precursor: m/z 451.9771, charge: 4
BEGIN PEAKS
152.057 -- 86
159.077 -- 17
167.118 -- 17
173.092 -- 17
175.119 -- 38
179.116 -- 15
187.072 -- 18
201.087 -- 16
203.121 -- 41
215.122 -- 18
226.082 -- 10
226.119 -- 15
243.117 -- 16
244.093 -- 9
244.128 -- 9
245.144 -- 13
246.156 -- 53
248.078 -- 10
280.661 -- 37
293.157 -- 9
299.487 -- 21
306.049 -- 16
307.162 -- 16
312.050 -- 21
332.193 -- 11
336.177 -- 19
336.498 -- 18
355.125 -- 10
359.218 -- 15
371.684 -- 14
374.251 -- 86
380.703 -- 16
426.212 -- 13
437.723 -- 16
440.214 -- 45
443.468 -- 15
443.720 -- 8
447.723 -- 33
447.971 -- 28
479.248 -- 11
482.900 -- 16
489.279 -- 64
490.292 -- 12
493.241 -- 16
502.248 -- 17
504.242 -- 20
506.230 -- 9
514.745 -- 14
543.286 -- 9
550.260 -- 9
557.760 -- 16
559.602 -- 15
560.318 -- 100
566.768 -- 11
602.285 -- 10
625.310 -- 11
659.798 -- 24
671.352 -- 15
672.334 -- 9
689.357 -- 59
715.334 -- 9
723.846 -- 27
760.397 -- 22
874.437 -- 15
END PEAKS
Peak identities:
* 175.12 = y1
* 374.25 = y3
* 560.32 = y5
* 280.66 = y5++
* 874.44 = y16++
* 437.72 = y16++++
* 179.12 = y3-NH3++
* 543.29 = y5-NH3
* 447.72 = parent-NH3++++
* 447.97 = parent-NH3++++ iso1
Peptide candidates:
1) GLVGEDMLLAMDDAAKR [0.65]

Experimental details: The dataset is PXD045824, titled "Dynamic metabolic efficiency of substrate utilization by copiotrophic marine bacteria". Organisms in this study: Alteromonas macleodii and Ruegeria pomeroyi DSS-3. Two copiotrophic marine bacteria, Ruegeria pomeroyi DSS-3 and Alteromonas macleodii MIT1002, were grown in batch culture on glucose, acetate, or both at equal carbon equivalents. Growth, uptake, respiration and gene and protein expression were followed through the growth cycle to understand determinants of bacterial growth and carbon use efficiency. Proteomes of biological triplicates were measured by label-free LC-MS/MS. Conditions of this sample: strain: DSS-3; material: cells; medium: glucose + acetate. Peptides were generated by digestion with trypsin. For these measurements the instrument was Orbitrap Fusion.